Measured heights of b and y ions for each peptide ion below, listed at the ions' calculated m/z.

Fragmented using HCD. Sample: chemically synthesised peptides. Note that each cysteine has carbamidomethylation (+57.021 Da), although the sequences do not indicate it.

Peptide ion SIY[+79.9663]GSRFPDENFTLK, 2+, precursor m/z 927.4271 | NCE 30
147.113/799 y1|201.123/190 b2|
260.197/979 y2|361.245/440 y3|
616.753/160 b10++|622.356/160 y5|
673.774/240 b11++|705.854/190 y12++|
744.308/539 b6|747.308/220 b12++|
751.398/579 y6|797.832/490 b13++|
827.369/440 y13++|891.376/659 b7|
963.478/460 y8|1103.456/999 b9|
1110.547/180 y9|1232.498/509 b10|
1346.541/719 b11|1493.610/230 b12

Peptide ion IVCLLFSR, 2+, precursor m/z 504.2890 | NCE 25
213.160/240 b2|262.151/30 y2|
373.190/160 b3|398.213/230 y6++|
409.219/140 y3|447.747/90 y7++|
486.274/50 b4|522.303/200 y4|
599.359/20 b5|635.388/240 y5|
795.418/999 y6|894.487/140 y7

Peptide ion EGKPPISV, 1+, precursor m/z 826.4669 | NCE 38
205.118/60 y2|315.166/30 b3|
318.202/20 y3|412.219/110 b4|
415.255/260 y4|512.308/999 y5|
622.356/20 b6|640.403/20 y6|
709.388/20 b7

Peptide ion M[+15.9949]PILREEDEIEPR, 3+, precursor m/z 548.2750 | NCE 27
175.119/40 y1|245.095/70 b2|
257.653/40 y4++|272.172/609 y2|
358.180/80 b3|379.688/10 y6++|
401.214/220 y3|443.229/50 b7++|
471.264/10 b4|500.742/50 b8++|
514.298/230 y4|565.263/130 b9++|
586.781/150 y9++|621.805/40 b10++|
643.323/689 y10++|686.327/80 b11++|
699.865/589 y11++|748.391/999 y12++|
756.407/30 b6|758.368/90 y6|
885.450/20 b7|1016.453/20 y8|
1129.519/60 b9

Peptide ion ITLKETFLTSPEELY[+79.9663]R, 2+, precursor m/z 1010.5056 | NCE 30
175.119/170 y1|215.139/210 b2|
531.233/220 y3|585.361/300 b5|
686.408/240 b6|833.477/280 b7|
846.898/509 y13++|886.371/769 y6|
903.440/310 y14++|946.561/190 b8|
973.403/689 y7|1074.450/999 y8|
1187.534/460 y9|1334.603/350 y10|
1435.651/589 y11|1564.693/240 y12

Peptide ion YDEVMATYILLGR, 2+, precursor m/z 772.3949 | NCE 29
175.119/40 y1|232.140/130 y2|
279.098/420 b2|345.224/100 y3|
408.140/549 b3|458.309/130 y4|
507.209/160 b4|571.393/130 y5|
638.249/30 b5|709.286/20 b6|
734.456/210 y6|835.504/430 y7|
906.541/679 y8|1037.581/999 y9|
1136.650/240 y10|1265.692/120 y11|
1380.719/60 y12

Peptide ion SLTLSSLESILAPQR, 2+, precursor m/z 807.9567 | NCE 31
175.119/130 y1|201.123/290 b2|
302.171/400 b3|303.178/70 y2|
400.230/999 y3|415.255/70 b4|
457.259/10 y8++|471.267/899 y4|
502.287/80 b5|584.352/529 y5|
589.319/30 b6|697.436/180 y6|
702.403/30 b7|784.468/490 y7|
831.446/30 b8|913.510/639 y8|
918.478/10 b9|1026.594/280 y9|
1113.626/400 y10|1200.658/649 y11|
1313.742/140 y12|1414.790/70 y13

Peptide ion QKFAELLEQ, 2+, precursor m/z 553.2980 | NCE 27
147.076/999 y1|276.119/240 y2|
359.200/30 b6++|389.203/120 y3|
404.229/30 b3|415.742/40 b7++|
475.266/30 b4|480.263/20 b8++|
502.287/40 y4|604.309/70 b5|
631.330/40 y5|717.393/160 b6|
830.477/220 b7|849.435/20 y7|
959.520/290 b8

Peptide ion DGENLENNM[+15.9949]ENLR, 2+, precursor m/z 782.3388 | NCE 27
173.056/110 b2|175.119/200 y1|
288.203/100 y2|302.098/180 b3|
402.246/180 y3|416.141/260 b4|
529.225/220 b5|531.289/130 y4|
678.324/130 y5|792.367/310 y6|
906.410/679 y7|1035.452/999 y8|
1148.536/200 y9|1262.579/140 y10

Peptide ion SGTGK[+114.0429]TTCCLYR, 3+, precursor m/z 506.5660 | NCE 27
145.061/190 b2|175.119/150 y1|
226.137/10 y3++|246.108/90 b3|
306.152/100 y4++|338.182/440 y2|
374.185/40 b7++|386.167/240 y5++|
436.691/120 y6++|451.266/529 y3|
454.201/10 b8++|487.215/50 y7++|
545.268/80 b5|608.284/220 y8++|
611.297/999 y4|636.795/380 y9++|
687.319/270 y10++|715.829/140 y11++|
747.363/50 b7|771.328/639 y5|
872.375/270 y6|907.394/20 b8|
973.423/300 y7|1067.424/10 b9

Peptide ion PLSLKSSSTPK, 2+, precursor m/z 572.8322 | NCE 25
147.113/100 y1|211.144/519 b2|
244.166/689 y2|298.176/300 b3|
345.213/50 y3|367.706/30 y7++|
411.260/220 b4|432.245/30 y4|
451.253/30 b9++|467.764/749 y9++|
499.779/40 b10++|519.277/90 y5|
524.306/470 y10++|539.355/200 b5|
606.309/549 y6|626.387/40 b6|
713.419/30 b7|734.404/440 y7|
800.451/30 b8|847.488/190 y8|
901.499/509 b9|934.520/999 y9|
1047.604/110 y10